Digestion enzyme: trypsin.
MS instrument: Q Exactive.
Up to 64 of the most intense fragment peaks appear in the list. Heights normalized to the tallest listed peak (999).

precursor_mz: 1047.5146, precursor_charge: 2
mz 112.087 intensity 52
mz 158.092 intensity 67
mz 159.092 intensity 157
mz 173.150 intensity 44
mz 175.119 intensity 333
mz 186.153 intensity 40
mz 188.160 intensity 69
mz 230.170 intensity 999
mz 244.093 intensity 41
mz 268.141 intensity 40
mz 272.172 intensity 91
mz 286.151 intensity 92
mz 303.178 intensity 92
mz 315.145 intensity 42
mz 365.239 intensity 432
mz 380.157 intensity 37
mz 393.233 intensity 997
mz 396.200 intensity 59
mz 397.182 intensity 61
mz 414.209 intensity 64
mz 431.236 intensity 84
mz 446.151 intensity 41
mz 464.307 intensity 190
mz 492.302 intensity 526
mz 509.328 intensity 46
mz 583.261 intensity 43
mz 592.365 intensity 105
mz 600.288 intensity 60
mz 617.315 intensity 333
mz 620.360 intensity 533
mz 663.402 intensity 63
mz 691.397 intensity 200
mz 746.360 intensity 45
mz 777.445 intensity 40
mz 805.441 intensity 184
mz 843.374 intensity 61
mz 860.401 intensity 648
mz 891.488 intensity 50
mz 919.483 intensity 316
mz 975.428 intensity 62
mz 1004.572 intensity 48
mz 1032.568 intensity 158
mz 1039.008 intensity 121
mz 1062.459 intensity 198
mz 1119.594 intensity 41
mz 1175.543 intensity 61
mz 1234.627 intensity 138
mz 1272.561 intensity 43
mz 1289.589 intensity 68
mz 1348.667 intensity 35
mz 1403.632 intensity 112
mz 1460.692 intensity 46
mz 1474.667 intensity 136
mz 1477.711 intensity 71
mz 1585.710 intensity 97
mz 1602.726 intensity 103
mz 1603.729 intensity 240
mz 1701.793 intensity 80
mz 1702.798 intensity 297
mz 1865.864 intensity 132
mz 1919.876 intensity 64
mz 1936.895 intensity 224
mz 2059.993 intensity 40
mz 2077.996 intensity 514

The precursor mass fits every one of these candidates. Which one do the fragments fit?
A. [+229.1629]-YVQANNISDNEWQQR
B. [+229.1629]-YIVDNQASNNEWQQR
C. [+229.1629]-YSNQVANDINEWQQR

A.

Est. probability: 0.99
Fragment assignments:
112.087 → immonium R-17
158.092 → y1-17
159.092 → immonium W
175.119 → y1
230.170 → intact tag
244.093 → int. NE
286.151 → y2-17
303.178 → y2
315.145 → int. WQ
365.239 → a1
393.233 → b1
414.209 → y3-17
431.236 → y3
446.151 → int. SDNE
464.307 → a2
492.302 → b2
592.365 → a3
600.288 → y4-17
617.315 → y4
620.360 → b3
663.402 → a4
691.397 → b4
746.360 → y5
777.445 → a5
805.441 → b5
843.374 → y6-17
860.401 → y6
891.488 → a6
919.483 → b6
975.428 → y7
1004.572 → a7
1032.568 → b7
1039.008 → p-17^2+
1062.459 → y8
1119.594 → b8
1175.543 → y9
1234.627 → b9
1272.561 → y10-17
1289.589 → y10
1348.667 → b10
1403.632 → y11
1460.692 → b11-17
1474.667 → y12
1477.711 → b11
1585.710 → y13-17
1602.726 → y13
1701.793 → y14